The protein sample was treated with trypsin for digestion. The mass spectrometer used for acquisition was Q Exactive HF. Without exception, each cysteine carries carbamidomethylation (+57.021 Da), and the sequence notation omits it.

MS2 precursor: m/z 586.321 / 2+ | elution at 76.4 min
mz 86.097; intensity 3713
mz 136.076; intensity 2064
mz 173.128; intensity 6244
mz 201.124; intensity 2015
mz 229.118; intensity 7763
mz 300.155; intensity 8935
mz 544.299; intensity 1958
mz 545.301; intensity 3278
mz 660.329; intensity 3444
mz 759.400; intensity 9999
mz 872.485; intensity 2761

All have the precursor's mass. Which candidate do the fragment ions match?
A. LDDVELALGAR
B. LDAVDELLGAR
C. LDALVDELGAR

Chosen: C (LDALVDELGAR).

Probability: 99%
Fragment matches: {"immonium L/I": 86.097, "a2": 201.124, "b2": 229.118, "b3": 300.155, "y5": 545.301, "y6": 660.329, "y7": 759.400, "y8": 872.485}